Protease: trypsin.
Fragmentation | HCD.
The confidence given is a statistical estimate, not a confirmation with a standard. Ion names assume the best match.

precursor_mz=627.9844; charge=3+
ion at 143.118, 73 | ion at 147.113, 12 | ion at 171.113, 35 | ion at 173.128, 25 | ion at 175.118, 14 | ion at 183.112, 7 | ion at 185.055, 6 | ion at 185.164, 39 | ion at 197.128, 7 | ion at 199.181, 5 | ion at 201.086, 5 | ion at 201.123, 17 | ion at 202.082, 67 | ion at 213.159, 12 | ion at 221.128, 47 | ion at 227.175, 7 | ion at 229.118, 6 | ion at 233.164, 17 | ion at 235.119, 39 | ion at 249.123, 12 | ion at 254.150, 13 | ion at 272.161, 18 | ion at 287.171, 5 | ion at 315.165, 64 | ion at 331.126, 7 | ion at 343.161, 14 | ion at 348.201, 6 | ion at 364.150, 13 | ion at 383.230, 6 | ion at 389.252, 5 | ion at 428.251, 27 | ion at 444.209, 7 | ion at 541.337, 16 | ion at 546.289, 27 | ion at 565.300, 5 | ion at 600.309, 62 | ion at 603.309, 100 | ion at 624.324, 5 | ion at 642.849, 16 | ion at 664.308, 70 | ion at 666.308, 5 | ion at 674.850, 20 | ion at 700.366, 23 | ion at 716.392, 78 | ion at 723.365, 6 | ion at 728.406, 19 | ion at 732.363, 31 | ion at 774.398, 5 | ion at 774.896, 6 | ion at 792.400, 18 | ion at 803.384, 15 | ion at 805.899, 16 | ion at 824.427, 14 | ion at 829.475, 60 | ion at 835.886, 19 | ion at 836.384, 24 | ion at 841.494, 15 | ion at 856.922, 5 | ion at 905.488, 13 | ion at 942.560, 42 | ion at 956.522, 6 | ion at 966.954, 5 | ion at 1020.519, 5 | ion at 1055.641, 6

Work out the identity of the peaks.
m/z 175.118: y(1) +R
m/z 664.308: y(6)
m/z 792.400: y(7) +K
m/z 905.488: y(8) +I
m/z 1020.519: y(9) +D
m/z 624.324: y(12)++ +GGL
m/z 674.850: y(13)++ +T
m/z 732.363: y(14)++ +D
m/z 805.899: y(15)++ +F
m/z 171.113: b(2) +GI
m/z 272.161: b(3) +T
m/z 600.309: y(6)-CH4SO
m/z 728.406: y(7)-CH4SO
m/z 774.398: y(7)-H2O
m/z 841.494: y(8)-CH4SO
m/z 956.522: y(9)-CH4SO
m/z 642.849: y(13)-CH4SO++
m/z 700.366: y(14)-CH4SO++
m/z 723.365: y(14)-H2O++
m/z 254.150: b(3)-H2O
m/z 143.118: a(2)
m/z 331.126: int. DTGG
m/z 343.161: int. GGLD
m/z 364.150: int. TFD

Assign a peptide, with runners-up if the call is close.
- GITFDTGGLDIKPSSAM[+15.9949]R (confidence 99%)

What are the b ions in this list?
b2 and b3.